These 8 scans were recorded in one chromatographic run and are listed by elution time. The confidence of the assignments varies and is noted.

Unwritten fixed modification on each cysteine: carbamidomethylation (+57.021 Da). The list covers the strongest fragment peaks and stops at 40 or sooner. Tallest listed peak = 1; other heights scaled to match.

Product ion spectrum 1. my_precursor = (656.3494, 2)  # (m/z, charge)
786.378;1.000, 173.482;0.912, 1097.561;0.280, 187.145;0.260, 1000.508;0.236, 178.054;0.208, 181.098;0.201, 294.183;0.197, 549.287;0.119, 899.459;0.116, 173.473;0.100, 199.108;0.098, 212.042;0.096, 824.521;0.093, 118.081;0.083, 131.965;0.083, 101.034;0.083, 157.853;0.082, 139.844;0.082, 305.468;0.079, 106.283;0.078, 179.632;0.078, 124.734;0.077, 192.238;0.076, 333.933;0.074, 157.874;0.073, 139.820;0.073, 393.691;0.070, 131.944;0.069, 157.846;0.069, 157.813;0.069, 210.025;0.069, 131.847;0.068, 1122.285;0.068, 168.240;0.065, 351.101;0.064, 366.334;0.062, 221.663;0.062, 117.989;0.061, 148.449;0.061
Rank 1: TLPTLPEEQQR - 90%
PTMs: none
Molecular formula: C56H94N16O20
Error: +0.9 ppm
Bond coverage: 4 of 10
Fragment annotation:
| m/z | ion |
|---|---|
| 786.38 | y6 |
| 393.69 | y6^2+ |
| 899.46 | y7 |
| 1000.51 | y8 |
| 1097.56 | y9 |
| 549.29 | y9^2+ |
| 294.18 | b3-H2O |
| 187.15 | a2 |

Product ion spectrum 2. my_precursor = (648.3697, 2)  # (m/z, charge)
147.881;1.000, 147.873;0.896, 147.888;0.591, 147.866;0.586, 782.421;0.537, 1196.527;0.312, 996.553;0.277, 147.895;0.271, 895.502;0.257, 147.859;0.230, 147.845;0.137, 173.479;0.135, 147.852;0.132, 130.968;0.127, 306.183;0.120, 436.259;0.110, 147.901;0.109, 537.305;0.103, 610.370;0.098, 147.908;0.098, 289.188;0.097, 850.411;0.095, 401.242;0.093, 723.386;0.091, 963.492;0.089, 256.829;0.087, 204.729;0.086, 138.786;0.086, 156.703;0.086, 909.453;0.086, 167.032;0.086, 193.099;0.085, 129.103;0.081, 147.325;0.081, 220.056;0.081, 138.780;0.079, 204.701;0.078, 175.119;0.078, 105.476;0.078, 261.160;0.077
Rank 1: LSVTLGDGAPLPR - 90%
PTMs: none
Molecular formula: C57H98N16O18
Error: +0.3 ppm
Bond coverage: 5 of 12
Fragment annotation:
| m/z | ion |
|---|---|
| 175.12 | y1 |
| 610.37 | y6 |
| 782.42 | y8 |
| 895.50 | y9 |
| 996.55 | y10 |
| 401.24 | b4 |

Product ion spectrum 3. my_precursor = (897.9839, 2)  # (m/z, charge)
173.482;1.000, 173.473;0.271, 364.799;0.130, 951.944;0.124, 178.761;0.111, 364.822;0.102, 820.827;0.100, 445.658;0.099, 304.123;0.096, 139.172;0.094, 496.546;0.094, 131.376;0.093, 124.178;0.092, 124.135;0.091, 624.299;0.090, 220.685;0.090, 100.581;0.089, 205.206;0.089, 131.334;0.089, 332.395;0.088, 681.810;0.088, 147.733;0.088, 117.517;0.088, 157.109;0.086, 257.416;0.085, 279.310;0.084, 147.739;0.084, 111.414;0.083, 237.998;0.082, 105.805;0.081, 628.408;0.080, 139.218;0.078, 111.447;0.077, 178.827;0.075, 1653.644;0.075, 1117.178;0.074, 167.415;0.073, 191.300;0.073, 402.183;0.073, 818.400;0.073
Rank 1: VTLPLEPINPPPPPQEG - 60%
Fragment annotation:
| m/z | ion |
|---|---|
| 624.30 | y6 |
| 818.40 | y8 |

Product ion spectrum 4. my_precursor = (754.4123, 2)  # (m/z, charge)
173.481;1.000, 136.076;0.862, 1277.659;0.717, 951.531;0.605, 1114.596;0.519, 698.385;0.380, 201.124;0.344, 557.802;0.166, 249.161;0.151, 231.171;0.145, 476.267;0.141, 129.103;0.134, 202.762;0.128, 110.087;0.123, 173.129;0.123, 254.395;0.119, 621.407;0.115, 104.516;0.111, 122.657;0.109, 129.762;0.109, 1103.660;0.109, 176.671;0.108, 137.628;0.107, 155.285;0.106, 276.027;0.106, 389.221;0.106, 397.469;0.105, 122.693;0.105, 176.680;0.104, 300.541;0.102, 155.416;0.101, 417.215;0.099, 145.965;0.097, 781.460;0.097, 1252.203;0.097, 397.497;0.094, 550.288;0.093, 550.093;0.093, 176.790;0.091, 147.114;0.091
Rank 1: KPSVGTQPGVYYIV - 90%
PTMs: none
Molecular formula: C71H110N16O20
Error: +1.2 ppm
Bond coverage: 4 of 13
Fragment annotation:
| m/z | ion |
|---|---|
| 231.17 | y2 |
| 698.39 | b7 |
| 951.53 | b10 |
| 476.27 | b10^2+ |
| 1114.60 | b11 |
| 557.80 | b11^2+ |
| 1277.66 | b12 |
| 389.22 | b8-H2O^2+ |
| 417.22 | internal PGVY |
| 136.08 | Imm-Y |

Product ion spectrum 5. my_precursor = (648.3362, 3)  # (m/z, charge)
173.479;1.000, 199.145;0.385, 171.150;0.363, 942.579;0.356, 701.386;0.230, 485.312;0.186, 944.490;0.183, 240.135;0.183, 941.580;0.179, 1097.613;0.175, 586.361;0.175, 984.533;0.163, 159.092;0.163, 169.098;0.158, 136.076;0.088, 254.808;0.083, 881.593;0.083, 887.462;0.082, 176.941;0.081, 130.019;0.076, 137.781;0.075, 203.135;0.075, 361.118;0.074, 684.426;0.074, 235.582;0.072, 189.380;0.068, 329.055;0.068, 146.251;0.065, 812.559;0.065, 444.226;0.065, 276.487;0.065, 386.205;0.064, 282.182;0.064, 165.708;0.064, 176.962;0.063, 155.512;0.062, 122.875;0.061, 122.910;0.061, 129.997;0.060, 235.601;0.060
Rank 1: VVVPAFGAEEGWDTPAGLK - 90%
PTMs: none
Molecular formula: C90H135N21O27
Error: +1.6 ppm
Bond coverage: 6 of 18
Fragment annotation:
| m/z | ion |
|---|---|
| 485.31 | y5 |
| 586.36 | y6 |
| 701.39 | y7 |
| 887.46 | y8 |
| 944.49 | y9 |
| 199.15 | b2 |
| 171.15 | a2 |
| 444.23 | internal PAFGA |
| 159.09 | Imm-W |

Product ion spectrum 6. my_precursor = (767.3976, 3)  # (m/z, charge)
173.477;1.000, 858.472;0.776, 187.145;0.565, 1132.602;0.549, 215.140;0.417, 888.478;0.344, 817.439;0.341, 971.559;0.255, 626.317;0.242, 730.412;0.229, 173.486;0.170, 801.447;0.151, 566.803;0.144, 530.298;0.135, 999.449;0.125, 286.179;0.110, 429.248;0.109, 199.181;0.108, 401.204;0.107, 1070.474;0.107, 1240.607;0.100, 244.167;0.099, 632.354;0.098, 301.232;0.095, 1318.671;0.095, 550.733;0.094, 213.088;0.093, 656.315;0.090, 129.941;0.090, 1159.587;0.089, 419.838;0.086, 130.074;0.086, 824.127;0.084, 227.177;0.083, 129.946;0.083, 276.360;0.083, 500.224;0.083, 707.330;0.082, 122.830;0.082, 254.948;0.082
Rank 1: AGIPDTAPASFETALGASLTANPK - 90%
PTMs: none
Molecular formula: C101H162N26O35
Error: +0.6 ppm
Bond coverage: 8 of 23
Fragment annotation:
| m/z | ion |
|---|---|
| 244.17 | y2 |
| 429.25 | y4 |
| 530.30 | y5 |
| 730.41 | y7 |
| 801.45 | y8 |
| 858.47 | y9 |
| 971.56 | y10 |
| 626.32 | b7 |
Probable second peptide in the scan: TLADPFAGQLNMVR [z=2] - b2 215.14, b3 286.18, b4 401.20, y5 632.35, y7 817.44, y8 888.48, y10 1132.60, y12 1318.67

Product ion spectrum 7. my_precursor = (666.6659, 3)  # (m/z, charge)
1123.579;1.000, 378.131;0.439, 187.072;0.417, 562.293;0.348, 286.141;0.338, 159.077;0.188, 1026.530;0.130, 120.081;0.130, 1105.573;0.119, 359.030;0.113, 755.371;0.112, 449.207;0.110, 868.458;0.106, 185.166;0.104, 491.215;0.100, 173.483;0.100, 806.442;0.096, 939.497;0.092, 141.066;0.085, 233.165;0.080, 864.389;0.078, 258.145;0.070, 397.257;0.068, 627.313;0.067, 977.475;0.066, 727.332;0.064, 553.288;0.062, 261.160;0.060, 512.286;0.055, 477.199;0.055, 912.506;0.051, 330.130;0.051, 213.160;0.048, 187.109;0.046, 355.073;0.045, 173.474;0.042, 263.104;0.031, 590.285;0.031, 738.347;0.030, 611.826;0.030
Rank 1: GEVLFDDVPSALQDDHLK - 99%
PTMs: none
Molecular formula: C88H136N22O31
Error: +0.8 ppm
Bond coverage: 11 of 17
Fragment annotation:
| m/z | ion |
|---|---|
| 397.26 | y3 |
| 512.29 | y4 |
| 627.31 | y5 |
| 755.37 | y6 |
| 868.46 | y7 |
| 939.50 | y8 |
| 1026.53 | y9 |
| 1123.58 | y10 |
| 562.29 | y10^2+ |
| 611.83 | y11^2+ |
| 187.07 | b2 |
| 286.14 | b3 |
| 738.35 | y6-NH3 |
| 1105.57 | y10-H2O |
| 553.29 | y10-H2O^2+ |
| 159.08 | a2 |
| 258.15 | a3 |
| 185.17 | internal VL-CO |
| 213.16 | internal VL |
| 233.17 | internal LF-CO |
| 261.16 | internal LF |
| 263.10 | internal FD |
| 330.13 | internal DDV |
| 378.13 | internal FDD |
| 477.20 | internal FDDV |
| 491.22 | internal LFDD |
| 120.08 | Imm-F |

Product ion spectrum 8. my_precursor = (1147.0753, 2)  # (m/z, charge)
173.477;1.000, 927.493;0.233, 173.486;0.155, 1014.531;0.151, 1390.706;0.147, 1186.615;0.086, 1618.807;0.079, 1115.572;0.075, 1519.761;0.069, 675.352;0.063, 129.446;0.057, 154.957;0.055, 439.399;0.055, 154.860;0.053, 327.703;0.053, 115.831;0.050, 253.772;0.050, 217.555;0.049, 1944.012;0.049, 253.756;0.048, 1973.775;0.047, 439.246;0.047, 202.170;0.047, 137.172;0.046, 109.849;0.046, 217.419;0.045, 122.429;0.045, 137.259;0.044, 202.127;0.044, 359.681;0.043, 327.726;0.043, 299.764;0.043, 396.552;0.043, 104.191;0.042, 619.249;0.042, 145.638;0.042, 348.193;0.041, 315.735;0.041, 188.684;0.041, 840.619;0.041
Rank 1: TFVNNVVEGFATSPEGIDQLR - 90%
PTMs: none
Molecular formula: C101H157N27O34
Error: -1.1 ppm
Bond coverage: 8 of 20
Fragment annotation:
| m/z | ion |
|---|---|
| 927.49 | y8 |
| 1014.53 | y9 |
| 1115.57 | y10 |
| 1186.62 | y11 |
| 1390.71 | y13 |
| 1519.76 | y14 |
| 1618.81 | y15 |
| 348.19 | b3 |
| 675.35 | b6 |

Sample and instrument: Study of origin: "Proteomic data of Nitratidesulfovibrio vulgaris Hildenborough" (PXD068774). The material is from Nitratidesulfovibrio vulgaris str. Hildenborough. The study examines how the sulfonamide antibiotic sulfamethoxazole (SMX) affects the physiology and proteome of the sulfate-reducing bacterium Nitratidesulfovibrio vulgaris Hildenborough, which transforms SMX anaerobically. Triplicate cultures grown on hydrogen plus acetate with sulfate, with or without 100 µM SMX, and SMX cultures grown with lactate and sulfate were harvested in stationary phase for label-free shotgun proteomics. Cell pellets freeze-thaw lysed, deoxycholate, DTT/IAA, in-solution trypsin digestion, BSA spike, C18 ziptip desalting; nanoLC C18 120-min gradient, Orbitrap Fusion positive mode, CID MS2 in ion trap, label-free. Recorded for this sample: strain: Hildenborough DSM 644; material: whole cell pellet; treatment: no sulfamethoxazole; dose: 0 µM; medium: hydrogen, acetate, sulfate; time: day 31, late stationary phase; extract: tryptic digest of crude extract. Digest: trypsin. Measured on Orbitrap Fusion (HCD).